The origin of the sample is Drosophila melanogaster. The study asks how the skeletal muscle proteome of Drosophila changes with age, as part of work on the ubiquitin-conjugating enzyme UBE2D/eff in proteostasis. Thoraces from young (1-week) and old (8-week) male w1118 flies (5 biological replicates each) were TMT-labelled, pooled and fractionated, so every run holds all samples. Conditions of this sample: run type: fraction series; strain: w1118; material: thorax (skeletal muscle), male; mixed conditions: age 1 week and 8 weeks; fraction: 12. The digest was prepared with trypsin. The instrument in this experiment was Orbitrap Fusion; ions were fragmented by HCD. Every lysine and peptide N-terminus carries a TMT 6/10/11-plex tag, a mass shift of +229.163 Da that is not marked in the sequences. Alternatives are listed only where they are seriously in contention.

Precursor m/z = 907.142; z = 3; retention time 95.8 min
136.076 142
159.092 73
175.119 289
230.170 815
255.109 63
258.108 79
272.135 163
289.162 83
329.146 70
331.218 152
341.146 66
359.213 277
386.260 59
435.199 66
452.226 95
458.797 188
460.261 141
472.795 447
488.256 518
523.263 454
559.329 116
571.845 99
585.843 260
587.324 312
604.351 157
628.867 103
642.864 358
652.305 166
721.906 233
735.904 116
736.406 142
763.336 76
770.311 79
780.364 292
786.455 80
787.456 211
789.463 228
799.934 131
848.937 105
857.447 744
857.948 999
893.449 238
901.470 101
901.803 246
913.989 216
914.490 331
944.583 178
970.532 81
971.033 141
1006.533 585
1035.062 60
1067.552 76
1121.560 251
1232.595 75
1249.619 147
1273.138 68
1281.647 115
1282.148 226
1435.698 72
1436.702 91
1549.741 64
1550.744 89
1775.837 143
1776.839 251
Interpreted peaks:
175.119 y1+
289.162 y2+
452.226 y3+
523.263 y4+
652.305 y5+
780.364 y6+
893.449 y7+
1006.533 y8+
1121.560 y9+
1249.619 y10+
1435.698 y11+
1549.741 y12+
1775.837 y14+
359.213 b1+
488.256 b2+
587.324 b3+
944.583 b4+
472.795 b4++
585.843 b6++
642.864 b7++
735.904 b8++
799.934 b9++
857.447 b10++
913.989 b11++
970.532 b12++
272.135 y2-NH3+
435.199 y3-NH3+
763.336 y6-NH3+
1232.595 y10-NH3+
848.937 b10-NH3++
331.218 a1+
460.261 a2+
559.329 a3+
901.470 precursor-NH3+++
258.108 int. QE
329.146 int. QEA
341.146 int. PEN
770.311 int. PENWQD
136.076 Imm-Y
159.092 Imm-W
230.170 cleaved tag
736.406 b8++ isotope
857.948 b10++ isotope
901.803 precursor-NH3+++ isotope
914.490 b11++ isotope
971.033 b12++ isotope
1436.702 y11+ isotope
1550.744 y12+ isotope
1776.839 y14+ isotope
Possible peptides:
  EEVKPENWQDLIQEAYNR - 99%
Mods: only the fixed ones | Theoretical neutral mass: 2718.4019 Da | Matched intensity: 85% | Source protein: Aldehyde oxidase 1 (AOX1, Q9VF53) | Taxon: Drosophila melanogaster | Observed mass: 2718.404 Da | Order not fixed by the main ion series: P5-E6